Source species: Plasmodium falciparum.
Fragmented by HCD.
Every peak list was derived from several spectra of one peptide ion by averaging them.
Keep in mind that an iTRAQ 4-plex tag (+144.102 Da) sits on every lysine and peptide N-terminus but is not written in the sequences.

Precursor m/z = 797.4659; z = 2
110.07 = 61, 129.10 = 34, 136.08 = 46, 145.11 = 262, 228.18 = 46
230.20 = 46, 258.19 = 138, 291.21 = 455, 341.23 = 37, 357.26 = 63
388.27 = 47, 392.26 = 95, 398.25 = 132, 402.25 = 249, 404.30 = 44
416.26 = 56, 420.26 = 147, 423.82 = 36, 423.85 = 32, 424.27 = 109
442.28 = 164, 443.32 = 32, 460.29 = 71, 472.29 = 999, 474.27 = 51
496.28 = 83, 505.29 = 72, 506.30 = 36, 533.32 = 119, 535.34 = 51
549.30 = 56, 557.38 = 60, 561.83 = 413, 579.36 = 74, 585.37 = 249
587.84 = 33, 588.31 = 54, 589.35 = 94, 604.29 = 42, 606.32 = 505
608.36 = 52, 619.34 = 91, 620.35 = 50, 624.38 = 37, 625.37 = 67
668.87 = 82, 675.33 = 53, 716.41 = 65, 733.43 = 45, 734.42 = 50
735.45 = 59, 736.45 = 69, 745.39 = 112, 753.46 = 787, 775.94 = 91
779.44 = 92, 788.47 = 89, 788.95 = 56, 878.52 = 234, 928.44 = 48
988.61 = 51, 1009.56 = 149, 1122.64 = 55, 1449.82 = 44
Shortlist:
1. LVDIMKGEEK (confidence 99%)
Chemical formula: C62[13C]9H124N15[15N]3O20S | Calculated monoisotopic mass: 1592.9173 Da | Intensity explained: 60% | Order taken from the database: none
Assignments:
- intact tag, 145.11
- a1, 230.20
- b1, 258.19
- y1, 291.21
- b2, 357.26
- y2-H2O, 402.25
- y2, 420.26
- b3, 472.29
- y6-H2O 2+, 496.28
- y6 2+, 505.29
- y3, 549.30
- a4, 557.38
- y7 2+, 561.83
- b4, 585.37
- b8 2+, 587.84
- y4-H2O, 588.31
- y4, 606.32
- y8 2+, 619.34
- y9 2+, 668.87
- b5, 716.41
- p-H2O 2+, 788.47
- p-NH3 2+, 788.95
- y5, 878.52
- b6, 988.61
- y6, 1009.56
- y7, 1122.64